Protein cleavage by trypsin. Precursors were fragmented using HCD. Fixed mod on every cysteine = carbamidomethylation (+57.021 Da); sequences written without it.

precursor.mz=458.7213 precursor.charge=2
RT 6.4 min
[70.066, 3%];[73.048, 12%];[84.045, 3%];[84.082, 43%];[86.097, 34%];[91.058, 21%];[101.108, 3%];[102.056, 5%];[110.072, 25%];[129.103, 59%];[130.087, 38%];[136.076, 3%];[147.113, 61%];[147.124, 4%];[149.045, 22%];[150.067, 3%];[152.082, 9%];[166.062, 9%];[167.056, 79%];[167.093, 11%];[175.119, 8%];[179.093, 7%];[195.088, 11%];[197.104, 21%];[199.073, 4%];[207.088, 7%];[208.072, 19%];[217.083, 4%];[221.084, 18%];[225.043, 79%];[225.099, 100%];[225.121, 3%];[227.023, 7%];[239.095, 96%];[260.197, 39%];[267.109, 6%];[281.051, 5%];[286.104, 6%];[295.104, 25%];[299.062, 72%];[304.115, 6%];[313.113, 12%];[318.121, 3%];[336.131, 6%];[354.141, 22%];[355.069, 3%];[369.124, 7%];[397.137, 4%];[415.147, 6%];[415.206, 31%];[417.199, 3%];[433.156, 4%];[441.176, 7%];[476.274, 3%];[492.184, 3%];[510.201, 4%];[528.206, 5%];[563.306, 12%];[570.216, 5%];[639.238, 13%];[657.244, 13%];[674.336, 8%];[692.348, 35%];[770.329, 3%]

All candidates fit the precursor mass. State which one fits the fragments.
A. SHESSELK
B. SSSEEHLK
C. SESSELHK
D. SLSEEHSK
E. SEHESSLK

A (SHESSELK). Matches among the b and y ions: 12 for A, 5 for B, 5 for C, 4 for D and 9 for E.

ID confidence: 0.99
Marked peaks: 84.05 is immonium E-H2O | 84.08 is immonium K-NH3 | 86.10 is immonium L/I | 101.11 is immonium K | 102.06 is immonium E | 110.07 is immonium H | 129.10 is y1-H2O | 130.09 is y1-NH3 | 147.11 is y1 | 197.10 is a2 | 199.07 is internal-ES-H2O | 207.09 is b2-H2O | 217.08 is internal-ES | 225.10 is b2 | 260.20 is y2 | 267.11 is internal-HE | 286.10 is internal-ESS-H2O | 304.12 is internal-ESS | 336.13 is b3-H2O | 354.14 is b3 | 415.21 is y7^2 | 417.20 is internal-SSEL | 433.16 is internal-ESSE | 441.18 is b4 | 476.27 is y4 | 510.20 is b5-H2O | 528.21 is b5 | 563.31 is y5 | 639.24 is b6-H2O | 657.24 is b6 | 674.34 is y6-H2O | 692.35 is y6 | 770.33 is b7